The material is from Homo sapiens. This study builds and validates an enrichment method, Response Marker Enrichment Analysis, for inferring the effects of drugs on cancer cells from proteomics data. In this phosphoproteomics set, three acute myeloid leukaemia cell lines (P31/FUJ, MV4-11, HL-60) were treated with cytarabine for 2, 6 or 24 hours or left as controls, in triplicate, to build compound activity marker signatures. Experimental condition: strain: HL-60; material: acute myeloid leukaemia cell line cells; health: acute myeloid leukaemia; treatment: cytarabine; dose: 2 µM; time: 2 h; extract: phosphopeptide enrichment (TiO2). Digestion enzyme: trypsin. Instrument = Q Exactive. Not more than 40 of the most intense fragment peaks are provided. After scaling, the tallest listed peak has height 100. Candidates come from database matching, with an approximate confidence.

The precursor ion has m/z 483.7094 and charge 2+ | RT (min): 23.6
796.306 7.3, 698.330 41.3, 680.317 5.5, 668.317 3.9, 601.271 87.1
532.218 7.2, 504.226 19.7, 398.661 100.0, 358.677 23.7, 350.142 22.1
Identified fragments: y6 (796.31); y6²⁺ (398.66); b5 (532.22); y4-H3PO4 (504.23); y5-H3PO4 (601.27); y6-H3PO4 (698.33)
Candidate peptides:
#1 GLPPS[+79.9663]MER (95%)
Modifications: phosphorylation on S5
Chemical formula: C37H64N11O15PS
Mass error: +0.1 ppm
Protein: RNA-binding motif protein, X chromosome (RBMX, P38159)
Protein's organism: Homo sapiens
Precursor neutral mass: 965.404 Da
Residues the ladder does not order: G1-L2, P3-S5, M6-R8